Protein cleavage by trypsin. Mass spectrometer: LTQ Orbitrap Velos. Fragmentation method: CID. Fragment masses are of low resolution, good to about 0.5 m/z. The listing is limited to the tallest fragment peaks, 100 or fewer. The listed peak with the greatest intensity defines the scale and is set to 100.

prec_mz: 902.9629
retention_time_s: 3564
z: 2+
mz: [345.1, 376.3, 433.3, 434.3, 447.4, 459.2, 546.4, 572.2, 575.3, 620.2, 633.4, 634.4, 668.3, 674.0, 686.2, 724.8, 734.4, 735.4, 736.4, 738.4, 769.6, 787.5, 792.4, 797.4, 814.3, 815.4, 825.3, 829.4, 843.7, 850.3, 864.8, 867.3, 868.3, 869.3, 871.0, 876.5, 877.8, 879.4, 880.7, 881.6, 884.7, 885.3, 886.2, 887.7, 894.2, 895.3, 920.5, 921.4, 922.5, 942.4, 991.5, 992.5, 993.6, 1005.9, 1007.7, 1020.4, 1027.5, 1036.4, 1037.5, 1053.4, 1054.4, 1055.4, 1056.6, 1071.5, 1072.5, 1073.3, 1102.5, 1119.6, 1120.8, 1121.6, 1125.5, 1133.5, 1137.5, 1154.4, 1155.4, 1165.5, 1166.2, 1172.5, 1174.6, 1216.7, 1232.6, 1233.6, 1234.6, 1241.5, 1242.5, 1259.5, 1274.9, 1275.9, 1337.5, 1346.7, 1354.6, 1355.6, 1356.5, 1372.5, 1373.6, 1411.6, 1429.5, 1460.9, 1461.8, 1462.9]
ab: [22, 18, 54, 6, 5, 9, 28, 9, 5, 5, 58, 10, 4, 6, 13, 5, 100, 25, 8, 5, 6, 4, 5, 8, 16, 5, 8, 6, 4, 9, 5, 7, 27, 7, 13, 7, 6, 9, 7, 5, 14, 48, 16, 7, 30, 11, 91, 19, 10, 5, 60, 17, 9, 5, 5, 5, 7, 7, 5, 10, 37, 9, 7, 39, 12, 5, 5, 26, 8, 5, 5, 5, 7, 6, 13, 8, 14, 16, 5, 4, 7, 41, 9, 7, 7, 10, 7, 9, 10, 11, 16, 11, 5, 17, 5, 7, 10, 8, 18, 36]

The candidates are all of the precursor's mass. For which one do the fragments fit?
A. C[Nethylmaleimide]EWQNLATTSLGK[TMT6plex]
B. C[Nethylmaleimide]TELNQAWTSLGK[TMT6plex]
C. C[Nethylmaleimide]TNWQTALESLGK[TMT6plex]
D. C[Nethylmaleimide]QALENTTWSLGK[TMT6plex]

Choose B, C[Nethylmaleimide]TELNQAWTSLGK[TMT6plex].

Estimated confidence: confident, 99%
Peak identities: y1 = 376.3; y2 = 433.3; y2 M+1 = 434.3; b3 = 459.2; y3 = 546.4; b4 = 572.2; y4 = 633.4; y4 M+1 = 634.4; b5-H2O = 668.3; y10++ = 674.0; b5 = 686.2; y5 = 734.4; y5 M+1 = 735.4; y11++ = 738.4; b6-NH3 = 797.4; b6 = 814.3; b6 M+1 = 815.4; b7-H2O = 867.3; b7-NH3 = 868.3; b7-NH3 M+1 = 869.3; b7 = 885.3; b7 M+1 = 886.2; parent-H2O++ = 894.2; y6 = 920.5; y6 M+1 = 921.4; y7 = 991.5; y7 M+1 = 992.5; b8-H2O = 1053.4; b8-NH3 = 1054.4; b8-NH3 M+1 = 1055.4; b8 = 1071.5; b8 M+1 = 1072.5; y8-NH3 = 1102.5; y8 = 1119.6; y8 M+1 = 1120.8; b9-NH3 = 1155.4; b9 = 1172.5; y9-NH3 = 1216.7; y9 = 1233.6; y9 M+1 = 1234.6; b10-H2O = 1241.5; b10 = 1259.5; y10 = 1346.7; b11-H2O = 1354.6; b11 = 1372.5; b11 M+1 = 1373.6; b12-H2O = 1411.6; b12 = 1429.5